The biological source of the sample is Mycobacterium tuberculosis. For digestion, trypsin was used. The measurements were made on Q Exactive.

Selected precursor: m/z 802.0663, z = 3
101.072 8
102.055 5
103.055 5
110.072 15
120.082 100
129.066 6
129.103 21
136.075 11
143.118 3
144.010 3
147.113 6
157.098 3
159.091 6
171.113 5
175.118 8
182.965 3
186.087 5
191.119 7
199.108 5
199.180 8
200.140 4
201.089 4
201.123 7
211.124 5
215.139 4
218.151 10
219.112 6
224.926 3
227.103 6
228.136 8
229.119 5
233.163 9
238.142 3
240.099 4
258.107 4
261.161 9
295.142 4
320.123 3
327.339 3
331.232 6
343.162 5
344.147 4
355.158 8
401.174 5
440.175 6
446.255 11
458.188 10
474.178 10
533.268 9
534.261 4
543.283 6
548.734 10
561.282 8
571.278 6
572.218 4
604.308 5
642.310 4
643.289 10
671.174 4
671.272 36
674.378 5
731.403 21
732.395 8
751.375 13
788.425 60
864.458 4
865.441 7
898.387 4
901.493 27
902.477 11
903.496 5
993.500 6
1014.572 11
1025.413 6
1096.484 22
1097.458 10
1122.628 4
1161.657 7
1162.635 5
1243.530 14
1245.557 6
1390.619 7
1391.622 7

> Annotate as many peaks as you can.
- y1, 147.113
- y2, 218.151
- y3, 331.232
- y4, 446.255
- y5, 561.282
- y6, 674.378
- y7, 731.403
- y8, 788.425
- y9, 901.493
- y10, 1014.572
- y11, 1161.657
- b3, 320.123
- b5, 572.218
- b6, 671.272
- b9, 1025.413
- b10, 1096.484
- b10^2+, 548.734
- b11, 1243.530
- b12, 1390.619
- y1-H2O, 129.103
- y2-H2O, 200.140
- y2-NH3, 201.123
- y5-H2O, 543.283
- internal-IG-CO, 143.118
- internal-IG, 171.113
- internal-PE-CO, 199.108
- internal-AF, 219.112
- internal-PE, 227.103
- internal-LD, 229.119
- internal-FL-CO, 233.163
- internal-EQ-H2O, 240.099
- internal-EQ, 258.107
- internal-FL, 261.161
- internal-FF, 295.142
- internal-GGLD, 343.162
- internal-PEQ, 355.158
- immonium Q, 101.072
- immonium E, 102.055
- immonium H, 110.072
- immonium F, 120.082
- b12 iso1, 1391.622

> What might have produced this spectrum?
GDFDHVPEQAFFLIGGLDDLAK
Conf.: confident

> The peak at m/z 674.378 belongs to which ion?
That's y6 at m/z 674.378, in other words the last 6 residues (LDDLAK), charge 1+.

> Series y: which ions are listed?
y1, y2, y3, y4, y5, y6, y7, y8, y9, y10 and y11.

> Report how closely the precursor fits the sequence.
Expected m/z 802.0655; deviation +1.0 ppm.